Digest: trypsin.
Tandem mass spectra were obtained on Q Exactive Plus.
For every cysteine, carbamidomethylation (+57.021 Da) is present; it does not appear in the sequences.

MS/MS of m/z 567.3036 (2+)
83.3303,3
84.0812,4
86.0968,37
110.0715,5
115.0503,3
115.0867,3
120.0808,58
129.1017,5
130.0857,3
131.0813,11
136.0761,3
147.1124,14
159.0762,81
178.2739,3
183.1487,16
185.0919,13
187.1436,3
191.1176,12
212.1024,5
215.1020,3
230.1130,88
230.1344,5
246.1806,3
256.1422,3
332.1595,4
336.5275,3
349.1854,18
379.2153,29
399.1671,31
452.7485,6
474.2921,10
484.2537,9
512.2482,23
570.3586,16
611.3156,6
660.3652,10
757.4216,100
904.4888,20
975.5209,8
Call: TGAFPWDLVK (0.50) / TGAFPWDIVK (0.50)
What each peak is under the best match:
757.42  y6
230.11  b3
159.08  b2
120.08  immonium F
86.10  immonium L/I
399.17  int(PWD)
379.22  y6^2
512.25  int(PWDL)
904.49  y7
147.11  y1
131.08  a2
474.29  y4
660.37  y5
975.52  y8
611.32  int(PWDLV)
452.75  y7^2
212.10  b3-H2O
129.10  y1-H2O
84.08  immonium K-NH3
246.18  y2
130.09  y1-NH3